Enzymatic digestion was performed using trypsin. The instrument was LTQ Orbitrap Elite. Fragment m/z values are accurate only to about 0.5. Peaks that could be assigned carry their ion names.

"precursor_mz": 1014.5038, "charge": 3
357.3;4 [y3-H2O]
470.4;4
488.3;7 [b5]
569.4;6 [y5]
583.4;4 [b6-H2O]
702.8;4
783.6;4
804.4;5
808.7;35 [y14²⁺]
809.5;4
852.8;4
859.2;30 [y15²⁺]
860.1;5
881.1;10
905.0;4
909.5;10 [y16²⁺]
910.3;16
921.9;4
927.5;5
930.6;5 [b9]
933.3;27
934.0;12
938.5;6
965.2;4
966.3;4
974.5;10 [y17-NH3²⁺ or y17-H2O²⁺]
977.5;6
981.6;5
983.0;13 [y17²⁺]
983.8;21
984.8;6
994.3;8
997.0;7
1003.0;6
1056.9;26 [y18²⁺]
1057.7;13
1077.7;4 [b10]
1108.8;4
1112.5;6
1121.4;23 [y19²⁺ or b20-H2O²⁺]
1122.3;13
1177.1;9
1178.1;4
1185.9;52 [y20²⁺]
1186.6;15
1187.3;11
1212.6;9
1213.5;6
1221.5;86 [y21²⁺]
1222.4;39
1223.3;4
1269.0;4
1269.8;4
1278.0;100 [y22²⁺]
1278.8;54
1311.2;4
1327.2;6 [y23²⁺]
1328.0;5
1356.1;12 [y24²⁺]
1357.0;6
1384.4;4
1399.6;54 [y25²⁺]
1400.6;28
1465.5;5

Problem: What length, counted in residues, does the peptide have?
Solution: Residue count: 27.

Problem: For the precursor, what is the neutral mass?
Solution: The value is 3040.490 Da, the product of (m/z − 1.00728) and 3.

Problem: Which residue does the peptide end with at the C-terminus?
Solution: Residue: arginine (R).

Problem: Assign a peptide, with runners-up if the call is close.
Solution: LMSGVLAEEFFTTPDRSDYVTLGHVTR - 99%